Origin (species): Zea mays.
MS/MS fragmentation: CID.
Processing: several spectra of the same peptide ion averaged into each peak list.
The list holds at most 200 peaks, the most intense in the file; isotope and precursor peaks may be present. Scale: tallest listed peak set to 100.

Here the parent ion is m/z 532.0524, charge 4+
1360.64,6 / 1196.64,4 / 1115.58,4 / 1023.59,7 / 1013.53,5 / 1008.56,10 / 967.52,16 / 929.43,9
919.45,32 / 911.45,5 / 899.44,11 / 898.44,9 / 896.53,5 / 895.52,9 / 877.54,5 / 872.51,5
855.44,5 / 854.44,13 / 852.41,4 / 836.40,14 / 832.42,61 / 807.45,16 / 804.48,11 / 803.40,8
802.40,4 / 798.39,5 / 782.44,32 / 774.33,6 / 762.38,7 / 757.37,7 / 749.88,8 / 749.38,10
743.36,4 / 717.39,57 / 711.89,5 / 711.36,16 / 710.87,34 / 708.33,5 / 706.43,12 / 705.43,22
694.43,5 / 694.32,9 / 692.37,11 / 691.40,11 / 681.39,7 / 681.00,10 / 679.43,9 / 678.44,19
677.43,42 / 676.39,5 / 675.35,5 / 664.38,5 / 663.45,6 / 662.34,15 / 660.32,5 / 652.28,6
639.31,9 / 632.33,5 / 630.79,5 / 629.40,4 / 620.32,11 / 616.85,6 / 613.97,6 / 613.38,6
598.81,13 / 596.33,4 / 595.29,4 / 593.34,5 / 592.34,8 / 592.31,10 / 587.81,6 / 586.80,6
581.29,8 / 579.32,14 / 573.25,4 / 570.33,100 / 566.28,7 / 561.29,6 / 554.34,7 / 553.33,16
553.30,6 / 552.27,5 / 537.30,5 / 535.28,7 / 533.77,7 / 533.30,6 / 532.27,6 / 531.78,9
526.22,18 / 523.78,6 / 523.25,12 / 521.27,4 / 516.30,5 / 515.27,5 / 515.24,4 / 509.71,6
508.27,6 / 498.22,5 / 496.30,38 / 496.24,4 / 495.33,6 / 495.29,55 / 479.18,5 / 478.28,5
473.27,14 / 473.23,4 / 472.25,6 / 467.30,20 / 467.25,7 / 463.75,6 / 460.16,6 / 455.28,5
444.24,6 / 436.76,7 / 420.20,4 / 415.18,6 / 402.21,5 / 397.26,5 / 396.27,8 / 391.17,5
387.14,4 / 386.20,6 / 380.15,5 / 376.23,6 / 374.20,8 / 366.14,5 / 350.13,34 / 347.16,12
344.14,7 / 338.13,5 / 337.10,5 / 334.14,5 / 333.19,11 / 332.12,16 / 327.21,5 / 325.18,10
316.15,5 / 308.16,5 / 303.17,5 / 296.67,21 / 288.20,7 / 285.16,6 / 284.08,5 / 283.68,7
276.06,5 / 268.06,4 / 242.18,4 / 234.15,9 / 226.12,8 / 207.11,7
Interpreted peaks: 553.33 (y5); 681.39 (y6 +Q); 782.44 (y7 +T); 895.52 (y8 +I); 1023.59 (y9 +Q); 662.34 (y13^2+); 710.87 (y14^2+ +P); 285.16 (b3 +AGR); 495.29 (b5 +PI); 592.34 (b6 +P); 296.67 (b6^2+); 705.43 (b7 +I); 561.29 (y10-NH3^2+); 478.28 (b5-NH3); 467.30 (a5); 677.43 (a7); 226.12 (int PGA); 308.16 (int LGH); 526.22 (int PGAGN(+0.98)Q); 496.30 (b5 M+1); 554.34 (y5 M+1); 593.34 (b6 M+1); 678.44 (a7 M+1); 679.43 (a7 M+2); 706.43 (b7 M+1); 711.36 (y14^2+ M+1); 896.53 (y8 M+1)
Peptide: AGRPIPIPGAGN(+0.98)QITQLGHVK (prob. 80%); AGRPIPIPGAGNQ(+0.98)ITQLGHVK (prob. 20%)
The fragments leave the site open.